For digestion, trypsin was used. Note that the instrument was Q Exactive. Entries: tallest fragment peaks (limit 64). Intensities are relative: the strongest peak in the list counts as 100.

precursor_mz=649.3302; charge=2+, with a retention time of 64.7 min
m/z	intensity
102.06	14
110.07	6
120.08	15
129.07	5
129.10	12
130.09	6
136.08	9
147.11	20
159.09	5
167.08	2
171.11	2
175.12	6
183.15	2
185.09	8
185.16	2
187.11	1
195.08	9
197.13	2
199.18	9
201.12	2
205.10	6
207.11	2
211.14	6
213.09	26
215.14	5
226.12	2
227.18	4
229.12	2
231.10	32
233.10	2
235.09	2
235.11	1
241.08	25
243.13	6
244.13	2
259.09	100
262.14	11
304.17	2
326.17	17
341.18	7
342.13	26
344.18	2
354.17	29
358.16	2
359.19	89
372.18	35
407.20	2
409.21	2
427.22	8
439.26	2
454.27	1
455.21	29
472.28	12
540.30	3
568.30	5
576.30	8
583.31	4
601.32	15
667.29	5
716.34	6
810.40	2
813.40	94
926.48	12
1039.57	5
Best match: EELLPDELPDK
Match confidence: high
Theoretical neutral mass: 1296.6449 Da; Error: +0.7 ppm; Bond coverage: 9 of 10; Residues whose order the peaks leave open: none
What each peak is:
102.06	a_1+
129.10	y_1-H2O+
130.09	y_1-NH3+
147.11	y_1+
183.15	internal-LP-CO
185.09	internal-PD-CO
199.18	internal-LL-CO
211.14	internal-LP
213.09	internal-PD
215.14	internal-EL-CO
227.18	internal-LL
231.10	a_2+
241.08	b_2-H2O+
243.13	internal-EL
244.13	y_2-H2O+
259.09	b_2+
262.14	y_2+
326.17	internal-LPD
341.18	y_3-H2O+
342.13	internal-PDE
344.18	a_3+
354.17	b_3-H2O+
358.16	internal-DEL
359.19	y_3+
372.18	b_3+
407.20	y_7++
439.26	internal-LLPD
454.27	y_4-H2O+
455.21	internal-LPDE
472.28	y_4+
576.30	y_10-NH3++
583.31	y_5-H2O+
601.32	y_5+
667.29	internal-PDELPD
716.34	y_6+
813.40	y_7+
926.48	y_8+
1039.57	y_9+